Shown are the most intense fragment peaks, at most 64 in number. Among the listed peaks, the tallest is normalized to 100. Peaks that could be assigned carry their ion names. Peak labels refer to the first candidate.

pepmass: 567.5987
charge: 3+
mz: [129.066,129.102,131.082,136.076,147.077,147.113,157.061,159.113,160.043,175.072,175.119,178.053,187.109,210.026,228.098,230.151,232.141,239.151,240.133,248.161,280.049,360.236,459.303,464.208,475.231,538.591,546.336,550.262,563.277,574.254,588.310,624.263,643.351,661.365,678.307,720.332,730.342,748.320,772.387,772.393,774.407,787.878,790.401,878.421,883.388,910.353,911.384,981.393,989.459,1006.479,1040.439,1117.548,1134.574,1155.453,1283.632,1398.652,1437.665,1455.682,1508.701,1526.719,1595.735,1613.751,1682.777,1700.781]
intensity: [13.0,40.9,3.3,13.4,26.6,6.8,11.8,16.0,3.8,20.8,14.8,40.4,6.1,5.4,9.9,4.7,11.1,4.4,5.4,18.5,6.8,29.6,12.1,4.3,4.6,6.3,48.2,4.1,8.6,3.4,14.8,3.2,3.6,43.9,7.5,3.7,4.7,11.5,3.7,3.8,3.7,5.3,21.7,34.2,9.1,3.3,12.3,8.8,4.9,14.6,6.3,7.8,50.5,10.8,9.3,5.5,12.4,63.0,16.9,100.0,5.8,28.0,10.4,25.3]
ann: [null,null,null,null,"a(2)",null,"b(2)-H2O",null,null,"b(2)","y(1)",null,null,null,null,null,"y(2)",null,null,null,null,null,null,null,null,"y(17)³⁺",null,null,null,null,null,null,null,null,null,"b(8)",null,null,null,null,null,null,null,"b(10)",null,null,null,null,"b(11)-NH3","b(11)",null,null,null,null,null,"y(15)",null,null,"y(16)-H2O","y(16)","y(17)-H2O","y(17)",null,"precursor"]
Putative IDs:
* SSKATGGMSAKGGMSMGR (about even, 50%)
* FGSAFNM[Oxidation]ARDLQDGR (less likely, 5%)
The fragments do not clearly separate these candidates.

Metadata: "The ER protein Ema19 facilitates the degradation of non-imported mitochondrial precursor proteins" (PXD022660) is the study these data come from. The study covers Chlamydomonas reinhardtii and Saccharomyces cerevisiae. The sample: material: cell lysate; medium: full medium with 2% glucose; extract: GFP-Trap co-immunoprecipitation, on-bead tryptic digest. Proteolysis was carried out with trypsin. Measured on Q Exactive HF. Multiply charged fragments may be listed at their singly charged m/z, since the data were charge-deconvoluted.